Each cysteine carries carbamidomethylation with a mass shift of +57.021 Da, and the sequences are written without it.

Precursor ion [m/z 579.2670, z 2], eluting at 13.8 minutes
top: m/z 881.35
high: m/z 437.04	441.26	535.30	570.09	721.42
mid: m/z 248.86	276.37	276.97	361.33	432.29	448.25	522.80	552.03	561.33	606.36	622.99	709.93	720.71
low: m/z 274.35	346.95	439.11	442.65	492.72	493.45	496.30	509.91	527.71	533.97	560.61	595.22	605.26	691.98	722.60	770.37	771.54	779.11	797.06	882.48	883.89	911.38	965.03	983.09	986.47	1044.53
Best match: LYCDASSSVR - 0.99
Mods: only the fixed ones | Calculated monoisotopic mass: 1156.5183 Da | From protein: Isoleucine--tRNA ligase (ileS, B2UM84) | Protein's organism: Akkermansia muciniphila | Observed mass: 1156.519 Da
Annotated peaks: a(2)+ (248.86), b(2)+ (276.97), b(3)+ (437.04), y(8)++ (441.26), y(4)+ (448.25), y(9)++ (522.80), y(5)+ (535.30), b(4)+ (552.03), parent-H2O++ (570.09), y(6)+ (606.36), b(5)+ (622.99), b(6)-H2O+ (691.98), y(7)+ (721.42), y(7)+ 13C (722.60), b(7)+ (797.06), y(8)+ (881.35), y(8)+ 13C (882.48)

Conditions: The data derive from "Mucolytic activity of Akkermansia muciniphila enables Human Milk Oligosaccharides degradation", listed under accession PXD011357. The origin of the sample is Akkermansia muciniphila ATCC BAA-835. The study asks whether Akkermansia muciniphila can grow on human milk and degrade human milk oligosaccharides using its mucin-degrading enzymes. Label-free proteomics compared cells grown in basal medium with purified mucin (15 h) against cells grown with 10% human milk (48 h), with 4 biological replicates each and each gel lane cut into three slices. Experimental condition: strain: Muc T (ATCC BAA-835); material: cells; genotype: wild type; medium: basal medium with 0.5% purified mucin; time: 15 h. The proteins underwent trypsin digestion. Instrument: LTQ Orbitrap; fragmentation: CID. MS2 resolution: low (0.5 m/z tolerance).